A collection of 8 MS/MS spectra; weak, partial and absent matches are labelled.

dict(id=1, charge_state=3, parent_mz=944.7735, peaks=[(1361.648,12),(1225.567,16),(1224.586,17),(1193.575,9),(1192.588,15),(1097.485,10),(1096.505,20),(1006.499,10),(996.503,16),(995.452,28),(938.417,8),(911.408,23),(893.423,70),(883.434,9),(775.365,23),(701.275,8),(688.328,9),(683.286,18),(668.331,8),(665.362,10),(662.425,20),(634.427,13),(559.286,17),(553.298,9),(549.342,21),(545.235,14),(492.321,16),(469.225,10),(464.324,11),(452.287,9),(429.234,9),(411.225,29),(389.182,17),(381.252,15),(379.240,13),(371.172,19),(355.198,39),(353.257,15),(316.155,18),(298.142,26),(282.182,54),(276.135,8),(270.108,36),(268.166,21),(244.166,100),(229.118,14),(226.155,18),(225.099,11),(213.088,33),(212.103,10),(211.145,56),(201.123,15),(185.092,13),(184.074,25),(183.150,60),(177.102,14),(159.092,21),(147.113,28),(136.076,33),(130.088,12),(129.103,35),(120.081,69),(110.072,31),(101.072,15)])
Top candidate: PLAPIGLGDDQDPDGFQTGYSEWEPK
How sure: 0.99
PTMs: none | Molecular formula: C127H182N30O44 | Source protein: Sulfite reductase [NADPH] subunit beta (cys-4, Q7S8U6) | Location: 921-946
Peaks accounted for: 101.072 [Imm-Q] | 120.081 [Imm-F] | 129.103 [y1-H2O] | 130.088 [y1-NH3] | 136.076 [Imm-Y] | 147.113 [y1] | 159.092 [Imm-W] | 183.150 [a2] | 185.092 [int. DP-CO] | 211.145 [b2] | 213.088 [int. DP] | 226.155 [y2-H2O] | 244.166 [y2] | 268.166 [int. PIG] | 270.108 [int. PDG] | 276.135 [int. FQ] | 282.182 [b3] | 355.198 [y3-H2O] | 379.240 [b4] | 381.252 [int. PIGL] | 464.324 [a5] | 492.321 [b5] | 545.235 [int. PDGFQ] | 549.342 [b6] | 553.298 [int. PIGLGD] | 559.286 [y4] | 634.427 [a7] | 662.425 [b7] | 688.328 [y5] | 775.365 [y6] | 995.452 [y8] | 1096.505 [y9] | 1192.588 [b12]

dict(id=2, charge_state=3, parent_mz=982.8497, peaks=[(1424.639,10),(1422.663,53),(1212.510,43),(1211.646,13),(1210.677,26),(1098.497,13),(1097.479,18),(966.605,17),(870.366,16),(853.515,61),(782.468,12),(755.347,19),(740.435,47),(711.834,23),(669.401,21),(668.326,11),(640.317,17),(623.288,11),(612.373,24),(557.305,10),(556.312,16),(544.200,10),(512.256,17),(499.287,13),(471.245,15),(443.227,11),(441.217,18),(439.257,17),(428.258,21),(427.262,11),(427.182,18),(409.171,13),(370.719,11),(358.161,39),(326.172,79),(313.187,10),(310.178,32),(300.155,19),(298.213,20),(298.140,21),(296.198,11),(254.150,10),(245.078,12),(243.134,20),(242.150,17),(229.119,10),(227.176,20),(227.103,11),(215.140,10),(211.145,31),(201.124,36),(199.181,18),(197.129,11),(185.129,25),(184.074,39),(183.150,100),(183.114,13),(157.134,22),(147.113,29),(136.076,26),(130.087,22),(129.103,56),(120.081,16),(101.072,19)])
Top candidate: ALKDALQIIEDISLPIDINDDQAMYK picked at isotope +1
How sure: 0.99
PTMs: none | Molecular formula: C130H213N31O44S | Source protein: T-complex protein 1 subunit gamma (NCU01843, F5HG81) | Location: 128-153
Peaks accounted for: 101.072 [Imm-Q] | 129.103 [y1-H2O] | 130.087 [y1-NH3] | 136.076 [Imm-Y] | 147.113 [y1] | 157.134 [a2] | 183.114 [int. IS-H2O] | 183.150 [int. LP-CO] | 185.129 [b2] | 199.181 [int. II-CO] | 201.124 [int. IS] | 211.145 [int. LP] | 215.140 [int. IE-CO] | 227.176 [int. II] | 229.119 [int. DI] | 242.150 [int. LQ] | 243.134 [int. IE] | 245.078 [int. ED] | 296.198 [b3-NH3] | 300.155 [int. DAL] | 310.178 [y2] | 313.187 [int. ALQ] | 326.172 [int. PID] | 358.161 [int. IED] | 370.719 [b7++] | 427.262 [b8++] | 428.258 [b4] | 439.257 [int. LPID] | 441.217 [y3] | 471.245 [int. IIED] | 499.287 [b5] | 512.256 [y4] | 612.373 [b6] | 623.288 [y5-NH3] | 640.317 [y5] | 668.326 [int. PIDIND] | 711.834 [y12++] | 740.435 [b7] | 755.347 [y6] | 853.515 [b8] | 870.366 [y7] | 966.605 [b9] | 1097.479 [y9] | 1210.677 [b11] | 1212.510 [y10] | 1422.663 [y12]

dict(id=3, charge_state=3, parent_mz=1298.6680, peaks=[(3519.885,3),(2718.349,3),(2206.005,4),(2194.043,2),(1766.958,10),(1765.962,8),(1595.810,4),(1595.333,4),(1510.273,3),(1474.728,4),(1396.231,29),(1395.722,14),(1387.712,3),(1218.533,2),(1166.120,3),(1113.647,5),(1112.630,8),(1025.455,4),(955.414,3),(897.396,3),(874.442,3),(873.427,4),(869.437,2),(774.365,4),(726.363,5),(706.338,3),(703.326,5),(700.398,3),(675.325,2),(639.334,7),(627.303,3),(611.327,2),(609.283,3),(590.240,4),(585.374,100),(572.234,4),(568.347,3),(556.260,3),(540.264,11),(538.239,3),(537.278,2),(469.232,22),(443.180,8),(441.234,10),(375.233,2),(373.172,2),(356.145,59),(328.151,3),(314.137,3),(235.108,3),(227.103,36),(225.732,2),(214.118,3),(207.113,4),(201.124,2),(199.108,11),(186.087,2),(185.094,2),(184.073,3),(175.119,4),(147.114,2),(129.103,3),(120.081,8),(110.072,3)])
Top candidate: FSPEEIAVIDPAQYHHYQPGWTLVGGGLKDPLSLR picked at isotope +3
How sure: 0.45
Alternatives: FSPEEIAVIDPAQ(deam)YHHYQPGWTLVGGGLKDPLSLR picked at isotope +2 0.45
Either deamidation, or the instrument picked a heavier isotope.
Source protein: Uncharacterized protein (NCU07112, Q7S663) | Location: 69-103
Peaks accounted for (best match): 110.072 [Imm-H] | 120.081 [Imm-F] | 175.119 [y1] | 207.113 [a2] | 214.118 [int. VGG] | 235.108 [b2] | 356.145 [int. PEE] | 375.233 [y3] | 540.264 [int. PEEIA] | 568.347 [y5-NH3] | 572.234 [b5-H2O] | 585.374 [y5] | 590.240 [b5] | 639.334 [int. PEEIAV] | 700.398 [y6] | 703.326 [b6] | 774.365 [b7] | 873.427 [b8] | 1112.630 [y11] | 1166.120 [y21++] | 1395.722 [y25++] | 1396.231 [y25++ 13C] | 1765.962 [y17] | 1766.958 [y17 13C] | 2206.005 [b19-NH3]

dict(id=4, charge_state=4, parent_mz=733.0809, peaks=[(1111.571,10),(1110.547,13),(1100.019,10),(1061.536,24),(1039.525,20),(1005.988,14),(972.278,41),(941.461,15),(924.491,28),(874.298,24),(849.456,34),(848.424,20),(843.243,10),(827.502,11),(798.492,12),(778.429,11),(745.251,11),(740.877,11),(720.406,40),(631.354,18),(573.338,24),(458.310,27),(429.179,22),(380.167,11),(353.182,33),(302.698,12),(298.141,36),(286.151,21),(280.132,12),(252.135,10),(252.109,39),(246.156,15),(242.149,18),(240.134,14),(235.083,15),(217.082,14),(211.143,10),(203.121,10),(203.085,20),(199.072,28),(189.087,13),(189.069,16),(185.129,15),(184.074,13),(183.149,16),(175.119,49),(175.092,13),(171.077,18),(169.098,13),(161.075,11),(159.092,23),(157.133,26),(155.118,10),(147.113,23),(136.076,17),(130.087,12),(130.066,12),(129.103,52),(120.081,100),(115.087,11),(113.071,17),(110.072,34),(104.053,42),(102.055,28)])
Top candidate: ESVMALGMEWTNGRHS(ph)PDAFANLSAR picked at isotope +2
How sure: 0.85
PTMs: phosphorylation on S16 | Molecular formula: C121H188N37O42PS2 | Source protein: UBA domain-containing protein 3 (NCU01150, Q1K754) | Location: 717-742
Peaks accounted for: 102.055 [a1] | 104.053 [Imm-M] | 110.072 [Imm-H] | 120.081 [Imm-F] | 157.133 [int. AL-CO] | 159.092 [Imm-W] | 161.075 [int. GM-CO] | 175.092 [int. MA-CO] | 175.119 [y1] | 185.129 [int. AL] | 189.069 [int. GM] | 189.087 [a2] | 199.072 [b2-H2O] | 203.085 [int. MA] | 217.082 [b2] | 242.149 [int. ALG] | 246.156 [y2] | 298.141 [b3-H2O] | 429.179 [b4-H2O] | 631.354 [y6] | 740.877 [y14-H3PO4++] | 778.429 [y7] | 848.424 [y16-H3PO4++] | 849.456 [y8] | 941.461 [y17-H3PO4++] | 1005.988 [y18-H3PO4++] | 1061.536 [y10] | 1100.019 [y20-H3PO4++]

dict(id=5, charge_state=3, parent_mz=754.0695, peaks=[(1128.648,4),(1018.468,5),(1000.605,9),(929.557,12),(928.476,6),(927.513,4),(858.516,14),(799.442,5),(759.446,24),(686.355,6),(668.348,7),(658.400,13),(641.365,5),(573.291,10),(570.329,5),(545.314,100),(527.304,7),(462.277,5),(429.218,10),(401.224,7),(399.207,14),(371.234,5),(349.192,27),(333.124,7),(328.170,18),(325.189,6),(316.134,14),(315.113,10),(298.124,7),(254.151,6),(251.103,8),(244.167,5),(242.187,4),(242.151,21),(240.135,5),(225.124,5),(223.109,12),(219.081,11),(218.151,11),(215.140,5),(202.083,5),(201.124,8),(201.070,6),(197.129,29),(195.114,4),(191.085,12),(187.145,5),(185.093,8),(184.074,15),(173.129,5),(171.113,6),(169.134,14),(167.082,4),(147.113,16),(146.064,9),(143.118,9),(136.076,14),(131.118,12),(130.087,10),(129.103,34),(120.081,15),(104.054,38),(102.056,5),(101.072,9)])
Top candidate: MSNPSMIKEIQAAVTIPVMAK picked at isotope +1
How sure: 0.99
PTMs: none | Molecular formula: C98H171N25O29S3 | Source protein: Probable pyridoxal 5'-phosphate synthase subunit pdx-1 (pdx-1, Q9C1K6) | Location: 67-87
Peaks accounted for: 101.072 [Imm-Q] | 102.056 [Imm-E] | 104.054 [Imm-M] | 129.103 [y1-H2O] | 130.087 [y1-NH3] | 143.118 [int. AV-CO] | 147.113 [y1] | 167.082 [int. PS-H2O] | 169.134 [int. PV-CO] | 171.113 [int. AV] | 184.074 [int. SN-H2O] | 185.093 [int. PS] | 187.145 [int. TI-CO] | 191.085 [a2] | 197.129 [int. PV] | 201.070 [b2-H2O] | 201.124 [y2-NH3] | 202.083 [int. SN] | 215.140 [int. TI] | 218.151 [y2] | 219.081 [b2] | 242.151 [int. IQ] | 242.187 [int. IK] | 298.124 [int. PSM-H2O] | 315.113 [b3-H2O] | 316.134 [int. PSM] | 328.170 [int. PVM] | 333.124 [b3] | 349.192 [y3] | 399.207 [int. PVMA] | 429.218 [int. PSMI] | 545.314 [y5] | 658.400 [y6] | 686.355 [int. PSMIKE] | 759.446 [y7] | 858.516 [y8] | 929.557 [y9] | 1018.468 [b9] | 1128.648 [y11]

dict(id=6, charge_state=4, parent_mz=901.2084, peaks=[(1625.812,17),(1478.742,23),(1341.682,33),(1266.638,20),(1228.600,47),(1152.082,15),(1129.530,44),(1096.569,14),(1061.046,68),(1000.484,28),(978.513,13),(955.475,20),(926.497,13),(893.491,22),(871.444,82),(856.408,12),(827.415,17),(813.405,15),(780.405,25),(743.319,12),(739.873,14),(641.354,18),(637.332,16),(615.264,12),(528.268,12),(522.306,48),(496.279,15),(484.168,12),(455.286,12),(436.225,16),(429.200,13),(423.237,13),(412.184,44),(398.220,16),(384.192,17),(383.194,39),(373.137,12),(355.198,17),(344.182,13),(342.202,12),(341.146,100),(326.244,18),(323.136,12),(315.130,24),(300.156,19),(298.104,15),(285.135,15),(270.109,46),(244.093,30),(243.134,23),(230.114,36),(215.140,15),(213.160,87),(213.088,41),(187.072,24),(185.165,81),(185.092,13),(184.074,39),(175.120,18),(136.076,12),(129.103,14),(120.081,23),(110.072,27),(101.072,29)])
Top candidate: IVLEGEADQLPDQAPGDLIFHLVEEPHDVFTR picked at isotope +2
How sure: 0.99
PTMs: none | Molecular formula: C162H247N41O52 | Source protein: Chaperone dnaJ (NCU00465, U9WH18) | Location: 243-274
Peaks accounted for: 101.072 [Imm-Q] | 110.072 [Imm-H] | 120.081 [Imm-F] | 175.120 [y1] | 185.092 [int. PD-CO] | 185.165 [a2] | 187.072 [int. EG] | 213.088 [int. PD] | 213.160 [b2] | 215.140 [int. LE-CO] | 243.134 [int. LE] | 244.093 [int. DQ] | 270.109 [int. PGD] | 285.135 [int. FH] | 300.156 [int. LEG] | 315.130 [int. ADQ] | 326.244 [b3] | 341.146 [int. PDQ] | 342.202 [int. VLE] | 373.137 [int. GEAD] | 383.194 [int. PGDL] | 398.220 [int. IFH] | 412.184 [int. PDQA] | 423.237 [y3] | 429.200 [int. LEGE] | 436.225 [y7++] | 455.286 [b4] | 496.279 [int. PGDLI] | 522.306 [y4] | 637.332 [y5] | 641.354 [b6] | 739.873 [y12++] | 813.405 [y13++] | 827.415 [b8] | 871.444 [y7] | 926.497 [y15++] | 955.475 [b9] | 1000.484 [y8] | 1061.046 [y18++] | 1096.569 [y19++] | 1129.530 [y9] | 1152.082 [y20-NH3++] | 1228.600 [y10] | 1266.638 [y22++] | 1341.682 [y11] | 1478.742 [y12] | 1625.812 [y13]

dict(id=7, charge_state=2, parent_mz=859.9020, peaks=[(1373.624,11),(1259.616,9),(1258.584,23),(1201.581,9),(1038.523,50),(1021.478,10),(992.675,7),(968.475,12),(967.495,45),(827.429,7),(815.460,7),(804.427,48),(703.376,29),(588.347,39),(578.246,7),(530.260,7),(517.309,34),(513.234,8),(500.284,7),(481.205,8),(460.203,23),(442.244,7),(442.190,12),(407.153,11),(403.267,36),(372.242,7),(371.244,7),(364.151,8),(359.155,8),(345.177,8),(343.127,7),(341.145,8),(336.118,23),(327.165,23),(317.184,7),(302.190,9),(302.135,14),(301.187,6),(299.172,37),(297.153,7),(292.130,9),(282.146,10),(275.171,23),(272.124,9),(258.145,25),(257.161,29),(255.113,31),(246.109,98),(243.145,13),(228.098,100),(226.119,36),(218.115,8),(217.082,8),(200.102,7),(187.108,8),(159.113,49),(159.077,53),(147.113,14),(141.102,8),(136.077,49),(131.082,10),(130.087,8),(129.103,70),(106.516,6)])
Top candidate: TGSVDGYAYTDANKQK picked at isotope +1
How sure: 0.99
PTMs: none | Molecular formula: C73H112N20O28 | Source protein: Cytochrome c (cyc-1, P00048) | Location: 45-60
Peaks accounted for: 129.103 [y1-H2O] | 130.087 [y1-NH3] | 131.082 [a2] | 136.077 [Imm-Y] | 147.113 [y1] | 159.077 [b2] | 159.113 [int. SV-CO] | 187.108 [int. SV] | 217.082 [int. TD] | 218.115 [a3] | 228.098 [b3-H2O] | 243.145 [int. NK] | 246.109 [b3] | 257.161 [y2-H2O] | 258.145 [y2-NH3] | 272.124 [int. VDG] | 275.171 [y2] | 292.130 [int. GYA] | 302.135 [int. SVD] | 317.184 [a4] | 327.165 [b4-H2O] | 336.118 [int. DGY] | 345.177 [b4] | 359.155 [int. GSVD] | 403.267 [y3] | 442.190 [b5-H2O] | 442.244 [int. ANKQ] | 460.203 [b5] | 500.284 [y4-NH3] | 517.309 [y4] | 588.347 [y5] | 703.376 [y6] | 804.427 [y7] | 967.495 [y8] | 1038.523 [y9] | 1201.581 [y10] | 1373.624 [y12]

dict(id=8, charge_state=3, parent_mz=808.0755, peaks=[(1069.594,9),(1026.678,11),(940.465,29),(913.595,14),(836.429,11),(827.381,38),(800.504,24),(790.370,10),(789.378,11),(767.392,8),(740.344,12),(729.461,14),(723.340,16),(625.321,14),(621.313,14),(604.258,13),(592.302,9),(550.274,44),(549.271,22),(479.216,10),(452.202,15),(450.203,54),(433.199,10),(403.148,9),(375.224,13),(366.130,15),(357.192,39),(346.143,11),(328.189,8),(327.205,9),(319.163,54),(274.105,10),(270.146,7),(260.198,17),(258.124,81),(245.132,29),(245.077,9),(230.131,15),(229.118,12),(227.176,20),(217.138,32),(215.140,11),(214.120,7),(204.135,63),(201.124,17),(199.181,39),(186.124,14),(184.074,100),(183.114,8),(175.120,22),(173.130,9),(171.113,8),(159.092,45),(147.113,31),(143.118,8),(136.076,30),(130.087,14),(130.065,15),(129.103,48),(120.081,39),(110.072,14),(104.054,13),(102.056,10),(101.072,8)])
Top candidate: M(ox)LIYSDIITGDEIISDSYDLK picked at isotope +2
How sure: 0.90
PTMs: oxidation on M1 | Molecular formula: C107H170N22O39S | Source protein: Translationally-controlled tumor protein homolog (NCU06464, Q7RYV5) | Location: 1-21
Peaks accounted for: 102.056 [Imm-E] | 104.054 [Imm-M] | 129.103 [y1-H2O] | 130.087 [y1-NH3] | 136.076 [Imm-Y] | 147.113 [y1] | 260.198 [y2] | 375.224 [y3] | 625.321 [y5] | 740.344 [y6] | 827.381 [y7] | 940.465 [y8]

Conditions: The biological material was derived from Neurospora crassa. The protease here was trypsin. MS instrument: Q Exactive.